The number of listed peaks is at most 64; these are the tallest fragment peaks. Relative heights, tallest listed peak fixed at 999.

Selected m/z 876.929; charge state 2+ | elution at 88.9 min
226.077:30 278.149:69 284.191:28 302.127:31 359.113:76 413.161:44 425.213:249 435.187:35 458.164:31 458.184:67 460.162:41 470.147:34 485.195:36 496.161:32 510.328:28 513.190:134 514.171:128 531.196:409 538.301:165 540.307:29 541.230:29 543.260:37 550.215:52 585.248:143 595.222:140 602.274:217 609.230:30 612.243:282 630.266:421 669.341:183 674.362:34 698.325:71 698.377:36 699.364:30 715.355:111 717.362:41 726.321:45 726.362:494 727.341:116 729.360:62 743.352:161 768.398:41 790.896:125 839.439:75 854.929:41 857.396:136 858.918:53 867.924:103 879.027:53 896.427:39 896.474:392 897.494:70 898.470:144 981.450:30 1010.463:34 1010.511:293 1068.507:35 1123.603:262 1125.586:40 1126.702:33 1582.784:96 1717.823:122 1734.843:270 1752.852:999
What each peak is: 278.149 is y2 | 425.213 is y3 | 538.301 is y4 | 669.341 is y5 | 726.362 is y6 | 839.439 is y7 | 896.474 is y8 | 1010.511 is y9 | 1123.603 is y10 | 790.896 is y14^2 | 302.127 is b3 | 531.196 is b5 | 630.266 is b6 | 743.352 is b7 | 857.396 is b8 | 717.362 is y13-H2O^2 | 513.190 is b5-H2O | 514.171 is b5-NH3 | 726.321 is b7-NH3 | 1010.463 is b10-NH3 | 602.274 is a6 | 715.355 is a7 | 867.924 is precursor-H2O^2 | 1752.852 is precursor | 458.184 is int ENDV | 460.162 is int TEND
Possible peptides: {"ATENDVLNGLGMLFMK": "99%"}
PTMs: none; Molecular formula: C76H125N19O24S2; Monoisotopic mass: 1751.8586 Da; Intensity explained: 68%; Bond coverage: 12 of 15; Neutral mass: 1751.843 Da; Residues whose order the peaks leave open: A1-T2, N4-D5, M15-K16

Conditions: Proteins were digested with trypsin.